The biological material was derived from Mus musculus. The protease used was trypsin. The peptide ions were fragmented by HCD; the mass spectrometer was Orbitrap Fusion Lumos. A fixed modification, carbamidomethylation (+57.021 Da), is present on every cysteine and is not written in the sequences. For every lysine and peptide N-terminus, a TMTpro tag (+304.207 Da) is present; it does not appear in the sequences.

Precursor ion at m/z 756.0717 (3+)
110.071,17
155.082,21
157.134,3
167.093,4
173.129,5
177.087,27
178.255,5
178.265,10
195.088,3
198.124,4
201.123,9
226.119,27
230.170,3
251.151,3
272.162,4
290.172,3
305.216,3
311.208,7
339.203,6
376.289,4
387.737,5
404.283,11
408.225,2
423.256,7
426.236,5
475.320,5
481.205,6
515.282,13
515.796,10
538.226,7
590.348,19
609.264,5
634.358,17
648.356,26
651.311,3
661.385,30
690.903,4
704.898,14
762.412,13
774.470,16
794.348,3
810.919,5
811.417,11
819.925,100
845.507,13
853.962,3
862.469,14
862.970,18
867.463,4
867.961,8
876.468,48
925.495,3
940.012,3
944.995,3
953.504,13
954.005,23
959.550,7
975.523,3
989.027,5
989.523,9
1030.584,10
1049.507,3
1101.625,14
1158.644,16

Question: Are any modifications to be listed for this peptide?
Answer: No, none.

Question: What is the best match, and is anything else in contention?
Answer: VADALANAAGHLDDLPGALSA
Assignment confidence: confident, 99%

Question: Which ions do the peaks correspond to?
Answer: 177.087 = y2; 290.172 = y3; 515.282 = y6; 404.283 = b1; 475.320 = b2; 590.348 = b3; 661.385 = b4; 774.470 = b5; 845.507 = b6; 959.550 = b7; 1030.584 = b8; 1101.625 = b9; 1158.644 = b10; 648.356 = b11^2; 704.898 = b12^2; 762.412 = b13^2; 819.925 = b14^2; 876.468 = b15^2; 953.504 = b17^2; 989.027 = b18^2; 272.162 = y3-18; 810.919 = b14-18^2; 811.417 = b14-17^2; 867.463 = b15-18^2; 867.961 = b15-17^2; 944.995 = b17-17^2; 376.289 = a1; 155.082 = int(PG); 167.093 = int(GH-28); 173.129 = int(LS-28); 195.088 = int(GH); 201.123 = int(LS); 226.119 = int(PGA); 251.151 = int(HL); 339.203 = int(LPGA); 426.236 = int(PGALS); 481.205 = int(HLDD); 110.071 = H immonium; 305.216 = cleaved tag; 954.005 = b17^2 iso1; 989.523 = b18^2 iso1

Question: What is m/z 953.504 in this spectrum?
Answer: The peak at m/z 953.504 is assigned to b17^2, which represents the first 17 residues (VADALANAAGHLDDLPG), charge 2+.

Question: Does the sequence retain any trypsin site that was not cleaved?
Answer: Missed sites: 0.

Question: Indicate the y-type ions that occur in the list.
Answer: y2, y3 and y6.